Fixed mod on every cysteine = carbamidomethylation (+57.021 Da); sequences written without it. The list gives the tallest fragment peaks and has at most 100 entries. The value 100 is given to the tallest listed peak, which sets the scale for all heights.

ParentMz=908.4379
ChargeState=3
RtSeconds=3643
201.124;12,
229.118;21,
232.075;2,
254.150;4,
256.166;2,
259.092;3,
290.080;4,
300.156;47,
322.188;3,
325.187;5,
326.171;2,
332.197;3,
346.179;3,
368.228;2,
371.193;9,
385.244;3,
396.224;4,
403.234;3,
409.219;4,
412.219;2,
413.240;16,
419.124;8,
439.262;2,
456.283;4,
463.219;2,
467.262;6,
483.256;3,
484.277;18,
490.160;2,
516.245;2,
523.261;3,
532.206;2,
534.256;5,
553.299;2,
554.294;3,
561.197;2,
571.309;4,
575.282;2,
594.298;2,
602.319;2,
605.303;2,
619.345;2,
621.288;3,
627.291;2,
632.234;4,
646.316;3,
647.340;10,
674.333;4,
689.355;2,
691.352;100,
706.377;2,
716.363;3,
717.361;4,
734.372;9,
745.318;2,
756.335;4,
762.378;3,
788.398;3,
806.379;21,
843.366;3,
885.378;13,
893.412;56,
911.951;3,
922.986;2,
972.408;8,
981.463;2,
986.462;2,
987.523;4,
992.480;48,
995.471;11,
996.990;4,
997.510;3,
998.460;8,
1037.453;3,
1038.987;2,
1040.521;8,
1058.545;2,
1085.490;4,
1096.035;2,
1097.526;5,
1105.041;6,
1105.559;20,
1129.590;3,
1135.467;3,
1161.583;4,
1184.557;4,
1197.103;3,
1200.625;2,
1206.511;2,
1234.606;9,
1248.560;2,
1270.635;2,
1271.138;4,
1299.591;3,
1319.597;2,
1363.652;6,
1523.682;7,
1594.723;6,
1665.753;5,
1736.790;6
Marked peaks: y2 +FR (322.188), y3 +S (409.219), y4 +N (523.261), y5 +A (594.298), y6 +P (691.352), y6^2 (346.179), y7 +D (806.379), y8 +S (893.412), y9 +V (992.480), y10 +I (1105.559), y11 +E (1234.606), y12 +E (1363.652), y13 +C (1523.682), y14 +A (1594.723), y15 +A (1665.753), y16 +A (1736.790), y19^2 +PGV (995.471), y20^2 +S (1038.987), b2 +DL (229.118), b3 +A (300.156), b4 +L (413.240), b5 +A (484.277), b6 +Y (647.340), b7 +S (734.372), b10 +PGV (987.523), b11 +A (1058.545), b12 +A (1129.590), b13 +A (1200.625), y19-H2O^2 (986.462), b7-H2O (716.363), a2 (201.124), a4 (385.244), a5 (456.283), a6 (619.345), a7 (706.377), AC internal (232.075), PGV internal (254.150), ALA internal (256.166), EE internal (259.092), CE internal (290.080), PGVA internal (325.187), PGVAA internal (396.224), CEE internal (419.124), PGVAAA internal (467.262), ACEE internal (490.160), CEEI internal (532.206)
Proposed peptides:
#1 DLALAYSPGVAAACEEIVSDPANSFR (confidence 0.99)
Molecular formula: C118H183N31O41S; Calculated monoisotopic mass: 2722.2908 Da; Precursor mass error: +0.4 ppm; Matched intensity: 73%; Precursor neutral mass: 2722.292 Da

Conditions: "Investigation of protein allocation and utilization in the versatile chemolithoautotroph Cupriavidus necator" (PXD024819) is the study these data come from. The biological material was derived from Cupriavidus necator H16. Proteins were subjected to digestion with trypsin. Instrument: Q Exactive HF (fragmentation by HCD).